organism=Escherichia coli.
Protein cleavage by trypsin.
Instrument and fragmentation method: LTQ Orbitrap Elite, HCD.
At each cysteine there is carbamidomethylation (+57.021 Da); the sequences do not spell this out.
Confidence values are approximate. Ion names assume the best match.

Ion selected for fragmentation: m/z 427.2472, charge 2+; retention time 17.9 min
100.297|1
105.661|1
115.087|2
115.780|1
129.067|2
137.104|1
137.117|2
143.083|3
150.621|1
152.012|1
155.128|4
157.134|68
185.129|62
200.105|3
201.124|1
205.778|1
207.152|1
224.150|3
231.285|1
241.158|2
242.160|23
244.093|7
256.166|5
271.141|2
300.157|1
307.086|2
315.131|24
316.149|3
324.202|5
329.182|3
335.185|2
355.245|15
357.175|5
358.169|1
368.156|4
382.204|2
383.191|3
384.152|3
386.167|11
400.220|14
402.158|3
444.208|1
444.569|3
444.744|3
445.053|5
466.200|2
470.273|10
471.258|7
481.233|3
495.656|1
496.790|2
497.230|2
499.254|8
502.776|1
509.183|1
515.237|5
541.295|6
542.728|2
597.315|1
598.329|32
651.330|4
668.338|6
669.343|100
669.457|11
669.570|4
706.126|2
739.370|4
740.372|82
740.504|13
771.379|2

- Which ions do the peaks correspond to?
  y1	155.13
y2	242.16
y3	355.25
y4	470.27
y6	598.33
y7(2+)	335.19
b2	185.13
b3	256.17
b6	499.25
y1-18	137.12
y2-18	224.15
b6-18	481.23
a2	157.13
a6	471.26
AA-28 internal	115.09
AG internal	129.07
AA internal	143.08
AAG internal	200.11
IS internal	201.12
GAD internal	244.09
AAGA internal	271.14
ADI internal	300.16
AGAD internal	315.13
DIS internal	316.15
GADI internal	357.18

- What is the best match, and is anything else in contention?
  IAAGADISK(+8.01)
Estimated probability: 99%
Alternative assignments: n/a

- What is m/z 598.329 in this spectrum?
  The ion y6 accounts for m/z 598.329: the last 6 residues (GADISK), charge 1+.

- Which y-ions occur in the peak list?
  y1, y2, y3, y4, y6 and y7.

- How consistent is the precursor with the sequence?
  The calculated m/z is 427.2471, so the error is +0.3 ppm.